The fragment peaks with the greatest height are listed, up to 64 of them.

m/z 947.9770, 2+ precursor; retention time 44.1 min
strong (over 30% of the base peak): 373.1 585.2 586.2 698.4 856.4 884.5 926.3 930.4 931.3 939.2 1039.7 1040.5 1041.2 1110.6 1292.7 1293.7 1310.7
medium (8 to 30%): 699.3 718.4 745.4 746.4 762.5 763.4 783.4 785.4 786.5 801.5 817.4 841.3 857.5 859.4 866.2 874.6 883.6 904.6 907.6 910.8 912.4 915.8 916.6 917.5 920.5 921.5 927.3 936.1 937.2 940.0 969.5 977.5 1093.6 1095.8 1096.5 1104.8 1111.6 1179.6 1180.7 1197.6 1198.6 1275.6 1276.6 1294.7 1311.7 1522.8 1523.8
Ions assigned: y3 = 373.1; y5 = 585.2; y5 iso1 = 586.2; y6 = 698.4; y6 iso1 = 699.3; b7-H2O = 745.4; b7-NH3 = 746.4; b7 = 763.4; y7 = 785.4; y7 iso1 = 786.5; y8 = 856.4; y8 iso1 = 857.5; b16²⁺ = 874.6; parent-H2O²⁺ = 939.2; y9 = 969.5; b9 = 1039.7; b10-NH3 = 1093.6; b10 = 1110.6; b10 iso1 = 1111.6; b11-H2O = 1179.6; b11-NH3 = 1180.7; b11 = 1197.6; b11 iso1 = 1198.6; b12-H2O = 1292.7; b12-NH3 = 1293.7; b12-NH3 iso1 = 1294.7; b12 = 1310.7; b12 iso1 = 1311.7; b14 = 1522.8; b14 iso1 = 1523.8
Rank 1: QAEIAHLYIASLPDPQE, confident
Mods: none | Calculated monoisotopic mass: 1893.9472 Da | Matched intensity: 56% | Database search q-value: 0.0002 | Observed mass: 1893.939 Da | Termini: one end was not made by the enzyme

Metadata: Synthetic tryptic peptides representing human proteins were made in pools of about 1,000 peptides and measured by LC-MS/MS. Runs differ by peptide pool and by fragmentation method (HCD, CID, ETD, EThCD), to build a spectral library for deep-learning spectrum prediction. Recorded for this sample: run type: standard; material: synthetic tryptic peptide pool. Peptides were fragmented with CID and the spectra were recorded on Orbitrap Fusion ETD. Fragment tolerance: 0.5 m/z. Origin: chemical peptide synthesis.